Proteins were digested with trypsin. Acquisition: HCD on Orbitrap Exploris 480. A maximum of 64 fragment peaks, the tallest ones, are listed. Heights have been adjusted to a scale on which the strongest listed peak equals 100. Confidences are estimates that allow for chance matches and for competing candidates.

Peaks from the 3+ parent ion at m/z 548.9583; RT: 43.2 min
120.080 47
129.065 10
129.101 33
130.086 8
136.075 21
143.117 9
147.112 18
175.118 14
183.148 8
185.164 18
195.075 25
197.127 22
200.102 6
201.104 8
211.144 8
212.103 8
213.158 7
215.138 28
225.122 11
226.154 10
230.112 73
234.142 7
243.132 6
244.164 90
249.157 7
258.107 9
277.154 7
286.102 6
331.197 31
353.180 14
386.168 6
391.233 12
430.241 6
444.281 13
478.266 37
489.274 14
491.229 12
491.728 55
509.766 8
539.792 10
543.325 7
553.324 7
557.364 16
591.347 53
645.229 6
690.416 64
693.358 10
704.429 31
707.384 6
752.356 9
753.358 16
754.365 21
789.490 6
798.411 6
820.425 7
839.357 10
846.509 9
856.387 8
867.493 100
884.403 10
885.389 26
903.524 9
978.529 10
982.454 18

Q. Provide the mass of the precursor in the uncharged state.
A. Applying (m/z − 1.00728) × 3 yields 1643.853 Da.

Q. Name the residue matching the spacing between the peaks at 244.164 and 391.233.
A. A difference of 147.069 is observed; it matches phenylalanine (F), residue mass 147.068.

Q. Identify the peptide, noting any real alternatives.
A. EIQEQNGGVVISFPK
Conf.: 99%
Runners-up: none close

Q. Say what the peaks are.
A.
imm F: 120.080
y1-H2O: 129.101
y1-NH3: 130.086
y1: 147.112
a2: 215.138
b2-H2O: 225.122
y2-H2O: 226.154
b2: 243.132
y2: 244.164
b3-H2O: 353.180
internal-QEQ: 386.168
y3: 391.233
y4: 478.266
y5: 591.347
y6: 690.416
y13-NH3 2+: 693.358
y7: 789.490
b8-NH3: 839.357
y8: 846.509
b8: 856.387
y9: 903.524

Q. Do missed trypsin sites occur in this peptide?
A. The peptide contains none.